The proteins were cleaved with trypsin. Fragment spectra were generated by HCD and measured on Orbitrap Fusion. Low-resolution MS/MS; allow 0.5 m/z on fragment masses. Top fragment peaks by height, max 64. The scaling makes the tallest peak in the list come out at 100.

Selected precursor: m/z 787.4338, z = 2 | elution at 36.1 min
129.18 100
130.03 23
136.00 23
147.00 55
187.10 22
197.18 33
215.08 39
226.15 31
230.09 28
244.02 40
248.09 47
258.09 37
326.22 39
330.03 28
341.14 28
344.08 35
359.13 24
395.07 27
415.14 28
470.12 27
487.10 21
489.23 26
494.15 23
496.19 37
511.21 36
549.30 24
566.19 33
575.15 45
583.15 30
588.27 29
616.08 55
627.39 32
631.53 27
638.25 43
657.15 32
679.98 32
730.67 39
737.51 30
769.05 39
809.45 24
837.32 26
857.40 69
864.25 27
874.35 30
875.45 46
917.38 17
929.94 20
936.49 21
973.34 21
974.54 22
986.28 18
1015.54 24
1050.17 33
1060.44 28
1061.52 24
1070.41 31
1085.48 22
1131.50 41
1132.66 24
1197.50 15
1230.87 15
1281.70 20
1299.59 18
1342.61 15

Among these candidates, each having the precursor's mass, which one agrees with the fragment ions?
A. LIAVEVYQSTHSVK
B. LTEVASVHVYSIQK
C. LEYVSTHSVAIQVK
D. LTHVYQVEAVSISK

(B)

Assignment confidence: 0.99
Ions assigned: 136.00: Y immonium | 147.00: y_1 | 187.10: a_2 | 215.08: b_2 | 258.09: y_2-NH3 | 344.08: b_3 | 415.14: a_4 | 487.10: y_8 2+ | 496.19: b_5-H2O | 566.19: y_10 2+ | 583.15: b_6-H2O | 616.08: y_11 2+ | 638.25: y_5 | 730.67: y_13 2+ | 737.51: y_6 | 837.32: b_8 | 874.35: y_7 | 936.49: b_9 | 973.34: y_8 | 1060.44: y_9 | 1131.50: y_10 | 1132.66: y_10 13C | 1299.59: b_12 | 1342.61: y_12-NH3